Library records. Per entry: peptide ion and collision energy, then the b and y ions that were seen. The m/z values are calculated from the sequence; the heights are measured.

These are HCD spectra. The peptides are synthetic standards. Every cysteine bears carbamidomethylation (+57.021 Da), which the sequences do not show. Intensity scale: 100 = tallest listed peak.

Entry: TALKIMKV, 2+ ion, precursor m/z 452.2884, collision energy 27
118.0863 <27> y(1)
173.0921 <100> b(2)
246.1812 <37> y(2)
286.1761 <14> b(3)
309.7040 <6> y(5)^2
366.2460 <43> y(6)^2
377.2217 <21> y(3)
393.7489 <22> b(7)^2
401.7646 <33> y(7)^2
414.2711 <17> b(4)
490.3058 <29> y(4)
527.3552 <34> b(5)
618.4008 <55> y(5)
658.3956 <52> b(6)
731.4848 <91> y(6)
786.4906 <13> b(7)
802.5219 <14> y(7)

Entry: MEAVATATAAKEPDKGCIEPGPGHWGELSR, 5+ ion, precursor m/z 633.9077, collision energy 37
175.1190 <16> y(1)
261.0904 <76> b(2)
262.1510 <7> y(2)
332.1275 <36> b(3)
375.2350 <14> y(3)
398.2001 <16> y(11)^3
442.7223 <19> y(7)^2
471.2330 <6> y(8)^2
504.2776 <5> y(4)
519.7594 <31> y(9)^2
548.2701 <20> y(10)^2
561.2991 <66> y(5)
587.7922 <6> b(12)^2
593.9580 <3> y(16)^3
596.7965 <100> y(11)^2
632.3004 <4> y(17)^3
664.6512 <4> y(18)^3
717.8599 <1> y(13)^2
747.3784 <68> y(6)
750.3638 <4> y(20)^3
774.0428 <3> y(21)^3
786.3903 <3> b(16)^2
797.7219 <4> y(22)^3
797.8752 <2> y(14)^2
826.3859 <5> y(15)^2
831.4044 <3> y(23)^3
855.0834 <3> y(24)^3
884.4373 <15> y(7)
890.4334 <9> y(16)^2
912.4451 <3> y(26)^3
941.4588 <13> y(8)
987.4690 <4> b(19)^2
996.4733 <16> y(18)^2
1038.5116 <19> y(9)
1045.5347 <2> b(11)
1060.9945 <3> y(19)^2
1095.5330 <15> y(10)
1125.0420 <5> y(20)^2
1174.5773 <3> b(12)
1192.5858 <71> y(11)
1246.6030 <2> y(23)^2
1321.6284 <11> y(12)
1434.7124 <3> y(13)
1651.7645 <3> y(15)

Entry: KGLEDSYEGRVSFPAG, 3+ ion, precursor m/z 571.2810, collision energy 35
147.0764 <2> y(2)
186.1237 <2> b(2)
244.1292 <33> y(3)
299.2078 <3> b(3)
391.1976 <2> y(4)
428.2504 <3> b(4)
543.2773 <6> b(5)
568.2725 <9> b(10)^2
617.8068 <5> b(11)^2
630.3093 <5> b(6)
642.7964 <1> y(12)^2
661.3228 <55> b(12)^2
734.8570 <100> b(13)^2
783.3834 <1> b(14)^2
790.4206 <2> y(8)
793.3727 <2> b(7)
818.9019 <1> b(15)^2
919.4632 <1> y(9)
922.4153 <2> b(8)

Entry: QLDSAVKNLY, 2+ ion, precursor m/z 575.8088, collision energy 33
182.0812 <100> y(1)
242.1499 <31> b(2)
295.1652 <27> y(2)
357.1768 <9> b(3)
485.2718 <10> b(9)^2
515.2460 <9> b(5)
537.3031 <97> y(4)
636.3715 <46> y(5)
707.4086 <22> y(6)
794.4407 <26> y(7)
856.4523 <14> b(8)
909.4677 <47> y(8)
969.5364 <9> b(9)
1022.5517 <8> y(9)

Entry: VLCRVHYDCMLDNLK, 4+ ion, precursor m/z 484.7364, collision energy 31
147.1128 <12> y(1)
213.1598 <4> b(2)
245.1370 <1> y(4)^2
260.1969 <12> y(2)
301.6790 <2> y(5)^2
348.5079 <1> b(8)^3
367.1993 <1> y(6)^2
373.1904 <1> b(3)
374.2398 <13> y(3)
383.2130 <8> b(6)^2
401.8514 <1> b(9)^3
464.7447 <8> b(7)^2
489.2667 <70> y(4)
522.2582 <46> b(8)^2
529.2915 <3> b(4)
575.2620 <2> y(13)^3
602.2735 <100> b(9)^2
602.3508 <33> y(5)
612.9567 <3> y(14)^3
628.3599 <5> b(5)
654.7892 <1> y(10)^2
667.7938 <9> b(10)^2
733.3913 <3> y(6)
765.4188 <12> b(6)
781.8492 <1> b(12)^2
782.3740 <1> y(12)^2
928.4822 <3> b(7)
1008.4489 <1> y(8)
1043.5092 <4> b(8)
1203.5398 <1> b(9)

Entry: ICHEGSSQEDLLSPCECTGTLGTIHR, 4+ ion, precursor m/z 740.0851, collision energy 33
175.1190 <22> y(1)
274.1220 <2> b(2)
292.1692 <3> y(5)^2
312.1779 <18> y(2)
348.7112 <2> y(6)^2
386.1581 <2> b(7)^2
399.2350 <2> y(7)^2
411.1809 <7> b(3)
425.2619 <8> y(3)
450.1874 <7> b(8)^2
501.2344 <6> y(13)^3
514.7087 <7> b(9)^2
526.3096 <8> y(4)
530.2451 <2> y(14)^3
540.2235 <7> b(4)
572.2222 <35> b(10)^2
583.3311 <42> y(5)
597.2449 <6> b(5)
622.8062 <2> y(11)^2
628.7642 <9> b(11)^2
684.2770 <8> b(6)
685.3063 <5> b(12)^2
696.4152 <14> y(6)
702.8215 <13> y(12)^2
751.3480 <100> y(13)^2
771.3090 <6> b(7)
794.8640 <47> y(14)^2
797.4628 <8> y(7)
851.4060 <12> y(15)^2
854.4843 <20> y(8)
899.3676 <8> b(8)
907.9480 <3> y(16)^2
955.5320 <20> y(9)
1028.4102 <3> b(9)
1115.5626 <17> y(10)
1143.4371 <23> b(10)
1244.6052 <15> y(11)
1256.5212 <13> b(11)
1369.6052 <3> b(12)
1404.6359 <7> y(12)
1456.6373 <2> b(13)
1501.6886 <7> y(13)

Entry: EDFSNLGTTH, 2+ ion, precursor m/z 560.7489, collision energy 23
156.0768 <13> y(1)
245.0768 <32> b(2)
257.1244 <10> y(2)
321.6639 <1> y(6)^2
358.1721 <14> y(3)
365.1799 <2> y(7)^2
392.1452 <8> b(3)
415.1936 <100> y(4)
438.7141 <19> y(8)^2
479.1772 <3> b(4)
496.2276 <2> y(9)^2
528.2776 <44> y(5)
593.2202 <2> b(5)
642.3206 <39> y(6)
706.3043 <7> b(6)
729.3526 <56> y(7)
876.4210 <37> y(8)
991.4479 <5> y(9)

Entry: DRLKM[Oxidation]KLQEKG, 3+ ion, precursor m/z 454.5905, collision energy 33
204.1343 <17> y(2)
257.1608 <3> b(4)^2
272.1353 <12> b(2)
330.6785 <3> b(5)^2
333.1768 <9> y(3)
351.7109 <7> y(6)^2
385.2194 <4> b(3)
394.7260 <16> b(6)^2
425.2286 <5> y(7)^2
451.2680 <13> b(7)^2
461.2354 <13> y(4)
489.2761 <6> y(8)^2
513.3143 <33> b(4)
515.2973 <8> b(8)^2
574.3195 <100> y(5)
579.8186 <30> b(9)^2
643.8661 <3> b(10)^2
660.3497 <3> b(5)
702.4145 <11> y(6)
788.4447 <3> b(6)

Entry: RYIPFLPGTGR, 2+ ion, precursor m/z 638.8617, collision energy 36
175.1190 <31> y(1)
232.1404 <6> y(2)
244.1348 <1> y(5)^2
320.1717 <13> b(2)
333.1881 <2> y(3)
374.2110 <5> y(7)^2
390.2096 <3> y(4)
422.7374 <6> y(8)^2
433.2558 <24> b(3)
479.2794 <1> y(9)^2
487.2623 <44> y(5)
530.3085 <1> b(4)
600.3464 <12> y(6)
677.3770 <33> b(5)
747.4148 <10> y(7)
790.4610 <54> b(6)
844.4676 <100> y(8)
887.5138 <1> b(7)
944.5353 <6> b(8)
957.5516 <25> y(9)
1045.5829 <3> b(9)
1102.6044 <8> b(10)
1120.6150 <41> y(10)

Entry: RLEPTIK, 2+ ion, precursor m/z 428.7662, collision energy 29
147.1128 <88> y(1)
260.1969 <20> y(2)
270.1924 <4> b(2)
299.1714 <5> b(5)^2
361.2445 <3> y(3)
399.2350 <50> b(3)
458.2973 <14> y(4)
496.2878 <6> b(4)
597.3355 <100> b(5)
710.4196 <45> b(6)

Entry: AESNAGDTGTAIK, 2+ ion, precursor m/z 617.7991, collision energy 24
147.1128 <21> y(1)
201.0870 <58> b(2)
260.1969 <6> y(2)
288.1190 <12> b(3)
331.2340 <7> y(3)
402.1619 <7> b(4)
473.1991 <30> b(5)
489.3031 <7> y(5)
517.7593 <34> y(11)^2
582.2806 <9> y(12)^2
590.3508 <15> y(6)
705.3777 <9> y(7)
762.3992 <100> y(8)
803.3166 <3> b(9)
833.4363 <35> y(9)
947.4792 <19> y(10)
1034.5112 <59> y(11)

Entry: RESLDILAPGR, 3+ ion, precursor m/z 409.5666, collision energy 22
165.1002 <19> y(3)^2
175.1190 <5> y(1)
200.6188 <7> y(4)^2
232.1404 <3> y(2)
243.6372 <1> b(4)^2
257.1608 <5> y(5)^2
286.1510 <1> b(2)
301.1506 <2> b(5)^2
313.7029 <1> y(6)^2
329.1932 <92> y(3)
357.6927 <5> b(6)^2
371.2163 <1> y(7)^2
373.1830 <2> b(3)
400.2303 <93> y(4)
414.2347 <9> b(7)^2
449.7533 <2> b(8)^2
486.2671 <6> b(4)
513.3143 <48> y(5)
601.2940 <87> b(5)
626.3984 <3> y(6)
714.3781 <100> b(6)
741.4254 <1> y(7)
827.4622 <18> b(7)
898.4993 <3> b(8)

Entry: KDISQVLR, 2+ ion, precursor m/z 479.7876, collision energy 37
175.1190 <24> y(1)
244.1292 <12> b(2)
288.2030 <5> y(2)
357.2133 <5> b(3)
387.2714 <7> y(3)
515.3300 <10> y(4)
572.3038 <1> b(5)
602.3621 <66> y(5)
671.3723 <1> b(6)
715.4461 <65> y(6)
784.4564 <1> b(7)
830.4730 <100> y(7)